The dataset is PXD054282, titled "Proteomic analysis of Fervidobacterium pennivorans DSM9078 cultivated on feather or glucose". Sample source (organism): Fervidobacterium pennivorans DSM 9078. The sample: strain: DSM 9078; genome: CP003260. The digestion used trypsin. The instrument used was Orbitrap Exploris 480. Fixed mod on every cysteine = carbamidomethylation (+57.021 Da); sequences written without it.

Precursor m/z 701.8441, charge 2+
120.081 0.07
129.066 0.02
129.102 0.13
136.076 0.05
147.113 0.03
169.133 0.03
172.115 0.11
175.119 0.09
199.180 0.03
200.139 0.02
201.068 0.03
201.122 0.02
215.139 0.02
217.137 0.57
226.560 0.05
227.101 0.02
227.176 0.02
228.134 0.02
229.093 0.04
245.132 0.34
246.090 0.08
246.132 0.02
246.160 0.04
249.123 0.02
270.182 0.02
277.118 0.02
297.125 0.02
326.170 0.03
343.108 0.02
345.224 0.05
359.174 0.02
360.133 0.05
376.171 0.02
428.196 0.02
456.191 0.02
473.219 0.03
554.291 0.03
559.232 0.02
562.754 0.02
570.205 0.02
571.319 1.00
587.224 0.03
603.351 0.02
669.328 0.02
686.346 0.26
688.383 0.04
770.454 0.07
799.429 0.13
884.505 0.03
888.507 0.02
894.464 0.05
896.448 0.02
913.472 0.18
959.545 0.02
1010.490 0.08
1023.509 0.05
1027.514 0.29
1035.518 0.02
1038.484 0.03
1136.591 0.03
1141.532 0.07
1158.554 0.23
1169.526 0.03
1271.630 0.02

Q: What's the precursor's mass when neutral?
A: The calculation (m/z − 1.00728) × 2 returns 1401.674 Da.

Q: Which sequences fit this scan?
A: MLMNNLDPEVAR (0.99)

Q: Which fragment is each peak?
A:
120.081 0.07 [?]
129.066 0.02 [?]
129.102 0.13 [?]
136.076 0.05 [?]
147.113 0.03 [?]
169.133 0.03 [?]
172.115 0.11 [?]
175.119 0.09 [y1+]
199.180 0.03 [?]
200.139 0.02 [internal-NL-CO]
201.068 0.03 [?]
201.122 0.02 [?]
215.139 0.02 [?]
217.137 0.57 [a2+]
226.560 0.05 [?]
227.101 0.02 [internal-PE]
227.176 0.02 [?]
228.134 0.02 [internal-NL]
229.093 0.04 [internal-NN]
245.132 0.34 [b2+]
246.090 0.08 [internal-MN]
246.132 0.02 [?]
246.160 0.04 [?]
249.123 0.02 [?]
270.182 0.02 [?]
277.118 0.02 [?]
297.125 0.02 [?]
326.170 0.03 [internal-LDP]
343.108 0.02 [?]
345.224 0.05 [y3+]
359.174 0.02 [internal-LMN]
360.133 0.05 [internal-MNN]
376.171 0.02 [b3+]
428.196 0.02 [?]
456.191 0.02 [?]
473.219 0.03 [internal-LMNN]
554.291 0.03 [y5-NH3+]
559.232 0.02 [?]
562.754 0.02 [?]
570.205 0.02 [?]
571.319 1.00 [y5+]
587.224 0.03 [?]
603.351 0.02 [?]
669.328 0.02 [?]
686.346 0.26 [y6+]
688.383 0.04 [?]
770.454 0.07 [?]
799.429 0.13 [y7+]
884.505 0.03 [?]
888.507 0.02 [?]
894.464 0.05 [?]
896.448 0.02 [y8-NH3+]
913.472 0.18 [y8+]
959.545 0.02 [?]
1010.490 0.08 [y9-NH3+]
1023.509 0.05 [?]
1027.514 0.29 [y9+]
1035.518 0.02 [?]
1038.484 0.03 [?]
1136.591 0.03 [?]
1141.532 0.07 [y10-NH3+]
1158.554 0.23 [y10+]
1169.526 0.03 [?]
1271.630 0.02 [y11+]

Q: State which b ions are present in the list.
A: b2 and b3.

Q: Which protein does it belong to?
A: Urocanate hydratase (hutU, H9UEG2), residues 26 to 37.